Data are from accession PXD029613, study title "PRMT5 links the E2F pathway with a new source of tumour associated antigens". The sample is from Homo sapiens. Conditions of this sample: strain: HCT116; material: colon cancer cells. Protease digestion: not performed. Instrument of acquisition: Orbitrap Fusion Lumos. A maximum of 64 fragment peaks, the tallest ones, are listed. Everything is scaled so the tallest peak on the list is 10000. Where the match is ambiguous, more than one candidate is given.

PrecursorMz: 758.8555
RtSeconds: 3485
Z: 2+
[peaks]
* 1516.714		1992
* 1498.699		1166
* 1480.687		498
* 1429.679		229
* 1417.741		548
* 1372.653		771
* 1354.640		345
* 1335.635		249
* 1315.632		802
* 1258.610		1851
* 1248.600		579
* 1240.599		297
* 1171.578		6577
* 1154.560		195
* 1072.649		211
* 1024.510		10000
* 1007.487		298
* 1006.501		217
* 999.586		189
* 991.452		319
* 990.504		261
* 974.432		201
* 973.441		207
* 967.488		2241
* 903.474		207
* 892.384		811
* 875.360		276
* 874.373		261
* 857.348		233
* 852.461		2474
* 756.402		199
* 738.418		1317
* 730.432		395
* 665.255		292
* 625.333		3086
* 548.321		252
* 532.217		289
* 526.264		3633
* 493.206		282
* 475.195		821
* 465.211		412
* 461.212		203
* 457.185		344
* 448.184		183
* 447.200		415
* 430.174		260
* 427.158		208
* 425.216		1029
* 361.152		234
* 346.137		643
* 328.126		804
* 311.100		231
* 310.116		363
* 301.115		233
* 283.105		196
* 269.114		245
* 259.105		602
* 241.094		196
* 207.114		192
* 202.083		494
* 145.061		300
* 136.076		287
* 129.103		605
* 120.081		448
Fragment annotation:
ion	m/z
y2	269.114
y3	425.216
y4	526.264
y5	625.333
y6	738.418
y7	852.461
y8	967.488
y9	1024.510
y10	1171.578
y11	1258.610
y12	1315.632
y13	1372.653
y14	1429.679
b2	145.061
b3	202.083
b4	259.105
b5	346.137
b6	493.206
b8	665.255
b10	892.384
b11	991.452
b13	1248.600
b14	1335.635
y9-H2O	1006.501
y9-NH3	1007.487
y10-NH3	1154.560
y11-H2O	1240.599
y13-H2O	1354.640
b4-H2O	241.094
b5-H2O	328.126
b6-H2O	475.195
b7-H2O	532.217
b10-H2O	874.373
b10-NH3	875.360
b11-H2O	973.441
b11-NH3	974.432
a6	465.211
prec	1516.714
immonium F	120.081
immonium Y	136.076
Top hit: SGGGSFGDNLVTRSY, probability 0.99
Mods: none
Molecular formula: C64H97N19O24
Theoretical neutral mass: 1515.6954 Da
Mass error: +0.7 ppm
Bonds covered: 14 of 14
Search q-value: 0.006
Protein: Prelamin-A/C (LMNA, P02545)
Residues: 632-646
Precursor neutral mass: 1515.696 Da
Order not shown by the fragments: none